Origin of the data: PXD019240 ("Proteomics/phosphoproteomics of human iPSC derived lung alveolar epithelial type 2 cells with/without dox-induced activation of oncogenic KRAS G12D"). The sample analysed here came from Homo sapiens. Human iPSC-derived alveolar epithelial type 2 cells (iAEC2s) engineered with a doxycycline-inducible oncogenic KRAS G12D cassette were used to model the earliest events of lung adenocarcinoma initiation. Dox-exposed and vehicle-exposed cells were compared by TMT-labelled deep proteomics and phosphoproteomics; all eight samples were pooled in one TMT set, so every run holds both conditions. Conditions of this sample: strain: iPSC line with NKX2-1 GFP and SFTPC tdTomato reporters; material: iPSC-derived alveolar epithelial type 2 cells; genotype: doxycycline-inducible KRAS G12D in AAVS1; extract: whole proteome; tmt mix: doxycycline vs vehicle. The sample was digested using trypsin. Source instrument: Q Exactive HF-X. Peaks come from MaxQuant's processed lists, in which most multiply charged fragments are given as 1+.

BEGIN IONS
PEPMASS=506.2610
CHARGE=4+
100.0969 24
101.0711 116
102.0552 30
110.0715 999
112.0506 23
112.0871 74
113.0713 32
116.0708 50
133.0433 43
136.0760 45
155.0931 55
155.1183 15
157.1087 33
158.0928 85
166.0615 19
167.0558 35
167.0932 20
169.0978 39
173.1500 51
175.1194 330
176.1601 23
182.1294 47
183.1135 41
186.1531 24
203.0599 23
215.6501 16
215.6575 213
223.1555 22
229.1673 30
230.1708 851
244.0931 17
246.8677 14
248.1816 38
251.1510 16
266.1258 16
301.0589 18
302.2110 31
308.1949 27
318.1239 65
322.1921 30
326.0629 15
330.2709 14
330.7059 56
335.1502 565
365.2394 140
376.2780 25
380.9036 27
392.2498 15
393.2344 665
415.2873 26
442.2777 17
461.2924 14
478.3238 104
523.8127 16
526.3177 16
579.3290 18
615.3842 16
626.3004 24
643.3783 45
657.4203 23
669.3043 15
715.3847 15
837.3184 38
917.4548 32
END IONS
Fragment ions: 175.1194 y1 +R; 335.1502 y2 +C[+57.0215]; 837.3184 y7; 626.3004 y9++ +GK[+229.1629]; 393.2344 b1 +[+229.1629]-Y; 643.3783 b3 +LH; 322.1921 b3++; 157.1087 y1-H2O; 158.0928 y1-NH3; 318.1239 y2-NH3; 365.2394 a1; 478.3238 a2; 615.3842 a3; 223.1555 internal LH-CO; 244.0931 internal NE; 251.1510 internal LH; 266.1258 internal HQ; 415.2873 internal GK[+229.1629]; 101.0711 immonium Q; 102.0552 immonium E; 110.0715 immonium H; 112.0871 immonium R-NH3; 133.0433 immonium C(cam); 136.0760 immonium Y; 230.1708 cleaved tag
Peptide matches:
- [+229.1629]-YLHQGK[+229.1629]GNESDC[+57.0215]R - 0.99
Formula: C79[13C]8H138N24[15N]2O27S | Calculated mass: 2021.0155 Da | Precursor mass error: -0.3 ppm | Share of listed intensity explained: 78% | Backbone bonds with an ion: 6 of 12 | Protein: Zinc finger and SCAN domain-containing protein 29 (ZSCAN29, Q8IWY8) | Location: 600-612 | Observed mass: 2021.015 Da | Order not fixed by the main ion series: L2-H3, G5-K6, G7-D11